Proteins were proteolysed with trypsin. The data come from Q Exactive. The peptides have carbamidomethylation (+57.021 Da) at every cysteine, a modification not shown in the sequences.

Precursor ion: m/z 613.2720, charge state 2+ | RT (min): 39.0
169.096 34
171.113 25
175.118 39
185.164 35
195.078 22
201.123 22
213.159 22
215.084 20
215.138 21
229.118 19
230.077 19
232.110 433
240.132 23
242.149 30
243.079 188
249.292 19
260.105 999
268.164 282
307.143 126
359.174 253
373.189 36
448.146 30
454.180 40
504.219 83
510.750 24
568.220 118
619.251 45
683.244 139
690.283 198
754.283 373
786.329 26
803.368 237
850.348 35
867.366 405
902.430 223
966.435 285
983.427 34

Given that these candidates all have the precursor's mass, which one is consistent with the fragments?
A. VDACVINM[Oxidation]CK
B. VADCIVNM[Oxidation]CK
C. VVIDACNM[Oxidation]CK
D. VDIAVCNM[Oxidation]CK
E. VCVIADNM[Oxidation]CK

The answer is E. b and y ions that find a matching peak: 3 for A, 4 for B, 3 for C, 3 for D and 9 for E.

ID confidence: 99%
Assigned peaks:
307.143,y2
454.180,y3
568.220,y4
683.244,y5
754.283,y6
867.366,y7
966.435,y8
260.105,b2
359.174,b3
504.219,y4-CH4SO
619.251,y5-CH4SO
690.283,y6-CH4SO
803.368,y7-CH4SO
850.348,y7-NH3
232.110,a2
185.164,internal VI-CO
213.159,internal VI
230.077,internal DN
373.189,internal CVI
448.146,internal ADNM[Oxidation]